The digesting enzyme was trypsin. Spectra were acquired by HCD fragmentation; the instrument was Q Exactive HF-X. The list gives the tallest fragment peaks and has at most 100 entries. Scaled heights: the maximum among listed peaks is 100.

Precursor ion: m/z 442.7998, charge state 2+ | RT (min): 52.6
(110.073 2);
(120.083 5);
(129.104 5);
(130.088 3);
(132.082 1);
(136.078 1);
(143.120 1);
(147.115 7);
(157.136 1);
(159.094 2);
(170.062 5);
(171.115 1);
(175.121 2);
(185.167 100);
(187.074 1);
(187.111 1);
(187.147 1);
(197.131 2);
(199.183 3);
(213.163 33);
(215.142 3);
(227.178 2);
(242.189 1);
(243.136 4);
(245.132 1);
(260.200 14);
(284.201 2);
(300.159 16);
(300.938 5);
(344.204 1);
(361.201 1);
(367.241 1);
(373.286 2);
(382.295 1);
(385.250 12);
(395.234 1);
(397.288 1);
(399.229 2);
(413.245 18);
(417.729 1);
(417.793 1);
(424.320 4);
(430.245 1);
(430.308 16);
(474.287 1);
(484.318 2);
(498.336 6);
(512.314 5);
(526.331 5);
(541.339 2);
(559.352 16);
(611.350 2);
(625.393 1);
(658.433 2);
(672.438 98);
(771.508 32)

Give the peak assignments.
147.12 = y1 | 260.20 = y2 | 373.29 = y3 | 430.31 = y4 | 559.35 = y5 | 672.44 = y6 | 771.51 = y7 | 213.16 = b2 | 512.31 = b5 | 129.10 = y1-H2O | 130.09 = y1-NH3 | 242.19 = y2-H2O | 541.34 = y5-H2O | 185.17 = a2 | 484.32 = a5 | 143.12 = internal GL-CO | 171.12 = internal GL | 187.07 = internal EG | 199.18 = internal LI-CO | 215.14 = internal LE-CO | 227.18 = internal LI | 243.14 = internal LE | 284.20 = internal GLI | 300.16 = internal LEG | 399.23 = internal VLEG | 413.25 = internal LEGL

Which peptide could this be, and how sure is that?
IVLEGLIK (confidence 99%)

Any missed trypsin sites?
No site was missed.